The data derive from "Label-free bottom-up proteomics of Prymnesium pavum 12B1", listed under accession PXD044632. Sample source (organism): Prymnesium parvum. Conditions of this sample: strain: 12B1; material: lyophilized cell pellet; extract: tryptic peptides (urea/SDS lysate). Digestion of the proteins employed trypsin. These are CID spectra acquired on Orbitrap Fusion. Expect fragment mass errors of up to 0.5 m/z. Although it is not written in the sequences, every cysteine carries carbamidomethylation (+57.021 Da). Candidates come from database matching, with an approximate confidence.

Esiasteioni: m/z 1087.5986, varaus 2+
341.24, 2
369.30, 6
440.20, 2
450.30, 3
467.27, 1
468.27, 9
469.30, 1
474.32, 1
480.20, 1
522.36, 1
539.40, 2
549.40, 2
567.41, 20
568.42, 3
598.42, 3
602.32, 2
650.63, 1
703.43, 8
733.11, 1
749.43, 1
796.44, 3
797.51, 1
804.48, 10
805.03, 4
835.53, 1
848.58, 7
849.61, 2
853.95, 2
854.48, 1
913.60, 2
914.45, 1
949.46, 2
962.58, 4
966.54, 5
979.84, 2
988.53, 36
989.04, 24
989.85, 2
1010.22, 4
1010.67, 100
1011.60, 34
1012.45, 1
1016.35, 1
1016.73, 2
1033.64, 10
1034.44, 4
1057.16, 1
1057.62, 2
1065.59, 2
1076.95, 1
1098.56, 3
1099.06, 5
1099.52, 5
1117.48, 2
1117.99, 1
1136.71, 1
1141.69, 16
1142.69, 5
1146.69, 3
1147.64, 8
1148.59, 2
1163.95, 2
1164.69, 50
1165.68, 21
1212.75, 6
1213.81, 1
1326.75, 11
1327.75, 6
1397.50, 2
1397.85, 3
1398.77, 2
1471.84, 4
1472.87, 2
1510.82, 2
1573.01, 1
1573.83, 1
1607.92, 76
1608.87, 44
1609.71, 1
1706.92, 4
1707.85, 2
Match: VVPTAVPLANAMPPITQAEVR
Confidence: 99%
Mods: none
Elemental formula: C97H164N26O28S
Precursor mass error: -4.7 ppm
Explained intensity: 84%
Cleavages seen: 12 of 20
Organism: Prymnesium parvum
Order not shown by the fragments: P3-A5, P7-L8, P14-I15, A18-R21
Identified fragments: y9 1010.67, y15 1607.92, b12 1164.69, y15 isotope 1608.87, y19 2+ 988.53, y9 isotope 1011.60, b12 isotope 1165.68, b6 567.41, y10 1141.69, y12 1326.75, y15 2+ 804.48, b11 1033.64, b5 468.27, y6 703.43, b12-NH3 1147.64, b9 848.58, y11 1212.75, a4 369.30, y12 isotope 1327.75, y10 isotope 1142.69, b11 isotope 1034.44, y16 1706.92, b10 962.58, b15 1471.84, y13 1397.85, b6 isotope 568.42, b5-H2O 450.30, b12-H2O 1146.69, b12-NH3 isotope 1148.59, b6-H2O 549.40, b15 isotope 1472.87, y5 602.32, y8 913.60, y16 isotope 1707.85, y13 isotope 1398.77, b9 isotope 849.61, b5 isotope 469.30, y11 isotope 1213.81, y8 isotope 914.45, y4 474.32